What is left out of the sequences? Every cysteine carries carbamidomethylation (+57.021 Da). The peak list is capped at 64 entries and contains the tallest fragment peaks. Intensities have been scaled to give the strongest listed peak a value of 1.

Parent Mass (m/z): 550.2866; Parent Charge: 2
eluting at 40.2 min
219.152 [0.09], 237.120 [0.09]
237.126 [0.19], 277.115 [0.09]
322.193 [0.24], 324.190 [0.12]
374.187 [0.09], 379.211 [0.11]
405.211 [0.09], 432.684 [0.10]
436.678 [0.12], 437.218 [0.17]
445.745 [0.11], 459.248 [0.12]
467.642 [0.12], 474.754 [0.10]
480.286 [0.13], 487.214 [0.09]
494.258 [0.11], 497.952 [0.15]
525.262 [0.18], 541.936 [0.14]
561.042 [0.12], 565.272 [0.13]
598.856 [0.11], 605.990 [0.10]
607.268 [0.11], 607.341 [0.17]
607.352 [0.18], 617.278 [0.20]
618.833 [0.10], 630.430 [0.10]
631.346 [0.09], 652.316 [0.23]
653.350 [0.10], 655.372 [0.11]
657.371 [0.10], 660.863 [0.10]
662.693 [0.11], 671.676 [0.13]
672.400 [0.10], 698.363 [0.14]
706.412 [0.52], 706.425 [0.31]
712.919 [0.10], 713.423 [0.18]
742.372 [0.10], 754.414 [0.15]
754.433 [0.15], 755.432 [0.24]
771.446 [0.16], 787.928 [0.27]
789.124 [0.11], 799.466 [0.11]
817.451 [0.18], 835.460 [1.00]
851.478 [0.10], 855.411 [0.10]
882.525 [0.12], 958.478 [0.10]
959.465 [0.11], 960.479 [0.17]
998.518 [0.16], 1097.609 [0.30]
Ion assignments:
  494.258 y4
  607.341 y5 +I
  706.412 y6 +V
  835.460 y7 +E
  998.518 y8 +Y
  405.211 y3-H2O
  817.451 y7-H2O
  237.126 a2
Candidate: TYEVIAEFK - 99%
Elemental formula: C52H78N10O16
Calculated monoisotopic mass: 1098.5597 Da
Protein's organism: Chryseobacterium nematophagum

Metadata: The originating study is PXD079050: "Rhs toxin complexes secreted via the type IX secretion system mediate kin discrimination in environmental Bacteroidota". The material is from Chryseobacterium nematophagum. Sample details: material: culture supernatant (secreted proteins); time: overnight culture; extract: TCA precipitation. Peptides were generated by digestion with trypsin. Data were collected on timsTOF HT.